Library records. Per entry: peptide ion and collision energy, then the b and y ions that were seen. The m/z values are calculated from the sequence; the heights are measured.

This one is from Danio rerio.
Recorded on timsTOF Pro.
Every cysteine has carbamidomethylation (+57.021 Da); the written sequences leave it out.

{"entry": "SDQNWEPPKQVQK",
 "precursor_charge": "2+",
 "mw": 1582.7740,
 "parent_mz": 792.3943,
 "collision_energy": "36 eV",
 "MZ": [1253.664, 953.541, 857.342, 824.499, 760.290, 727.446, 631.247, 630.393, 502.298, 445.168, 374.240, 331.125, 275.171],
 "ab": [49, 14, 26, 100, 93, 34, 66, 38, 41, 92, 15, 34, 16],
 "label": ["y10+", "y8+", "b7+", "y7+", "b6+", "y6+", "b5+", "y5+", "y4+", "b4+", "y3+", "b3+", "y2+"]}

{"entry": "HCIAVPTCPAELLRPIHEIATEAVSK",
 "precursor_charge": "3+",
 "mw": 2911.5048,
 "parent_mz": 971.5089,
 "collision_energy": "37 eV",
 "MZ": [1251.673, 1166.620, 939.028, 858.440, 725.904, 634.341, 581.286, 482.218, 411.181, 298.097],
 "ab": [18, 84, 35, 100, 16, 32, 94, 60, 55, 24],
 "label": ["y23++", "y21++", "y17++", "b15++", "y13++", "y6+", "b5+", "b4+", "b3+", "b2+"]}

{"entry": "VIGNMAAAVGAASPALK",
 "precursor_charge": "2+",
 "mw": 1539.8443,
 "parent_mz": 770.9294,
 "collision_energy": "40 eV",
 "MZ": [1441.783, 1328.699, 1157.635, 1026.594, 955.557, 884.520, 884.466, 827.444, 813.483, 728.376, 714.414, 657.393, 657.339, 586.356, 586.302, 515.319, 515.265, 428.287, 384.224, 331.234, 270.181, 260.197],
 "ab": [26, 22, 20, 11, 75, 37, 9, 35, 45, 46, 78, 40, 11, 28, 45, 31, 37, 100, 48, 56, 54, 44],
 "label": ["y16+", "y15+", "y13+", "y12+", "y11+", "y10+", "b10+", "b9+", "y9+", "b8+", "y8+", "y7+", "b7+", "y6+", "b6+", "y5+", "b5+", "y4+", "b4+", "y3+", "b3+", "y2+"]}

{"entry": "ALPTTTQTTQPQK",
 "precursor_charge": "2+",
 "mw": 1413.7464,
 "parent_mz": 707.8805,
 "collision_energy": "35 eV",
 "MZ": [1230.632, 1133.580, 1043.537, 1032.532, 931.484, 830.437, 814.431, 713.383, 702.378, 601.330, 585.324, 500.283, 484.277, 383.229, 372.224, 282.181, 275.171],
 "ab": [11, 11, 17, 5, 4, 26, 6, 17, 15, 31, 17, 24, 19, 24, 100, 19, 10],
 "label": ["y11+", "y10+", "b10+", "y9+", "y8+", "y7+", "b8+", "b7+", "y6+", "y5+", "b6+", "y4+", "b5+", "b4+", "y3+", "b3+", "y2+"]}

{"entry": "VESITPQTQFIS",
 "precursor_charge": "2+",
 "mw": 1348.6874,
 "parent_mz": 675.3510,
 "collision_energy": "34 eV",
 "MZ": [1131.568, 984.500, 921.468, 856.441, 820.420, 755.393, 627.335, 595.309, 530.282, 494.261, 429.234, 366.202, 316.150, 229.118],
 "ab": [63, 32, 45, 73, 57, 32, 41, 37, 100, 51, 27, 37, 65, 73],
 "label": ["b10+", "b9+", "y8+", "b8+", "y7+", "b7+", "b6+", "y5+", "b5+", "y4+", "b4+", "y3+", "b3+", "b2+"]}

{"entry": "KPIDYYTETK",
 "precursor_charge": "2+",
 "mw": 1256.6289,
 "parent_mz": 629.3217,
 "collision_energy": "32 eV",
 "MZ": [1129.541, 1032.488, 1010.483, 919.404, 881.440, 804.377, 780.393, 641.314, 617.329, 478.251, 377.203, 226.155],
 "ab": [40, 100, 22, 49, 58, 51, 82, 51, 91, 22, 98, 87],
 "label": ["y9+", "y8+", "b8+", "y7+", "b7+", "y6+", "b6+", "y5+", "b5+", "y4+", "y3+", "b2+"]}

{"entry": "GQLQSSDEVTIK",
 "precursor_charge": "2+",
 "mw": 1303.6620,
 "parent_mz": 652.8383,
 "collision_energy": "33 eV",
 "MZ": [1119.589, 1006.505, 878.447, 791.415, 704.383, 589.356, 460.313, 427.230, 361.245],
 "ab": [40, 58, 64, 100, 70, 38, 92, 19, 91],
 "label": ["y10+", "y9+", "y8+", "y7+", "y6+", "y5+", "y4+", "b4+", "y3+"]}